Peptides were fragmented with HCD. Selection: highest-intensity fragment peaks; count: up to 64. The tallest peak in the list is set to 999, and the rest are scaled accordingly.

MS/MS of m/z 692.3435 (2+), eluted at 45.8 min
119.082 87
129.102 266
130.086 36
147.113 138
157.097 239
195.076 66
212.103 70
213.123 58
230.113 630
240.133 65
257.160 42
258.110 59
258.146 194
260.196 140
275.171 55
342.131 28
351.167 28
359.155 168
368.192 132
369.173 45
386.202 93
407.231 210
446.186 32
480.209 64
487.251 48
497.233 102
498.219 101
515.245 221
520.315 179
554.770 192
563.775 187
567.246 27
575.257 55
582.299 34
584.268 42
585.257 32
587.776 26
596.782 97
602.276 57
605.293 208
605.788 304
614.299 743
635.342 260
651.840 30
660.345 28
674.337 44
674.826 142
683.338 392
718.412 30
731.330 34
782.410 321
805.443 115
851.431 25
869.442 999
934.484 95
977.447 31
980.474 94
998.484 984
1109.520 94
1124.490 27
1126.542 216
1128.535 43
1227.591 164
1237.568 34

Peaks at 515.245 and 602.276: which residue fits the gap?
Subtraction gives 87.031, which matches the residue mass of serine (S) (87.032).

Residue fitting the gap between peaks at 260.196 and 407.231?
Peak-to-peak difference 147.035; matches methionine (M) with oxidation, residue mass 147.035.

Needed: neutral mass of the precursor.
Computed: 1382.672 Da. Method: (m/z − 1.00728) × 2.

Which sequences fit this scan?
GVTQESFDLM[Oxidation]IK
Certainty: very high

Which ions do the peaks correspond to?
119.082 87 ?
129.102 266 a2
130.086 36 y1-NH3
147.113 138 y1
157.097 239 b2
195.076 66 ?
212.103 70 int(TQ-H2O)
213.123 58 ?
230.113 630 int(TQ)
240.133 65 b3-H2O
257.160 42 ?
258.110 59 int(QE)
258.146 194 b3
260.196 140 y2
275.171 55 ?
342.131 28 ?
351.167 28 ?
359.155 168 int(TQE)
368.192 132 b4-H2O
369.173 45 b4-NH3
386.202 93 b4
407.231 210 y3
446.186 32 int(TQES)
480.209 64 ?
487.251 48 a5
497.233 102 b5-H2O
498.219 101 b5-NH3
515.245 221 b5
520.315 179 y4
554.770 192 y9-H2O^2+
563.775 187 y9^2+
567.246 27 ?
575.257 55 ?
582.299 34 y10-CH4SO^2+
584.268 42 b6-H2O
585.257 32 ?
587.776 26 ?
596.782 97 ?
602.276 57 b6
605.293 208 y10-H2O^2+
605.788 304 y10-NH3^2+
614.299 743 y10^2+
635.342 260 y5
651.840 30 ?
660.345 28 p-CH4SO^2+
674.337 44 ?
674.826 142 ?
683.338 392 p-H2O^2+
718.412 30 y6-CH4SO
731.330 34 b7-H2O
782.410 321 y6
805.443 115 y7-CH4SO
851.431 25 y7-H2O
869.442 999 y7
934.484 95 y8-CH4SO
977.447 31 b9
980.474 94 y8-H2O
998.484 984 y8
1109.520 94 y9-NH3
1124.490 27 b10
1126.542 216 y9
1128.535 43 ?
1227.591 164 y10
1237.568 34 b11

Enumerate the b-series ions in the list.
b2, b3, b4, b5, b6, b9, b10 and b11.

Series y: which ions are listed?
y1, y2, y3, y4, y5, y6, y7, y8, y9 and y10.

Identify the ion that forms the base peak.
The ion y7 gives the peak at m/z 869.442; it corresponds to the last 7 residues (SFDLMIK), charge 1+.

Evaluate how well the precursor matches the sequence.
A theoretical m/z of 692.3449 puts the error at -2.0 ppm.